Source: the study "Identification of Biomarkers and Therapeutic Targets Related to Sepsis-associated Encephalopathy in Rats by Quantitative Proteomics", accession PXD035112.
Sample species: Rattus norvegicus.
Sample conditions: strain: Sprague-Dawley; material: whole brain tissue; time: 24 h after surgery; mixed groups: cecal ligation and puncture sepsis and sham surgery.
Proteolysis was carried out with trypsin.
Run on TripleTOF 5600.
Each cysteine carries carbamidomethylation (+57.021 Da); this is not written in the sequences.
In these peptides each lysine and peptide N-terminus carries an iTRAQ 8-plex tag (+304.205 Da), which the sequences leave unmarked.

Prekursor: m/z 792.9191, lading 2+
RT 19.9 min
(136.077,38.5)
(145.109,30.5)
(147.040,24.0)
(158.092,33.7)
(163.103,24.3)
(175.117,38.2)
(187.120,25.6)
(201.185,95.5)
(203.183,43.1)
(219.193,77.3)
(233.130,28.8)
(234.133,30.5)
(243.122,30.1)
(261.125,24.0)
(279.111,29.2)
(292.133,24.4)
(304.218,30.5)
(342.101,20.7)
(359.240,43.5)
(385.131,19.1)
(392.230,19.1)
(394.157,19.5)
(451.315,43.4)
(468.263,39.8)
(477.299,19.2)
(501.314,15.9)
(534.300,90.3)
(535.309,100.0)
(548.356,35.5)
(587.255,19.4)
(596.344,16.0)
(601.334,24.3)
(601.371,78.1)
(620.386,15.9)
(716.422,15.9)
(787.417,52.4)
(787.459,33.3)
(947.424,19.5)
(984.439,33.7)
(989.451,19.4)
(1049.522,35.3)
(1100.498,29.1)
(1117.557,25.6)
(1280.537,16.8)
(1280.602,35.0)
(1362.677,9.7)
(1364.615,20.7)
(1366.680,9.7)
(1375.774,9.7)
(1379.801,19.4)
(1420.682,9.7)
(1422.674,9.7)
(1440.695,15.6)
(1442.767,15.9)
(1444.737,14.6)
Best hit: YQSDADLEALR
Posterior probability: 99%
Formula: C61[13C]7H109N18[15N]O24; Theoretical neutral mass: 1583.8098 Da; Precursor error: +8.7 ppm; Share of listed intensity explained: 23%; Bonds covered: 6 of 10; Protein: Protein phosphatase 1, regulatory subunit 13B (Ppp1r13b, A0ABK0LM46); Organism: Rattus norvegicus; Observed mass: 1583.824 Da; Stretches of unproven order: S3-D4, A5-D6, L7-E8, A9-L10
Assigned peaks: imm(Y) = 136.077 | y1-NH3 = 158.092 | y1 = 175.117 | y3 = 359.240 | b2 = 596.344 | y5 = 601.371 | y7 = 787.417 | b6 = 984.439 | y10 = 1117.557 | b9-NH3 = 1280.602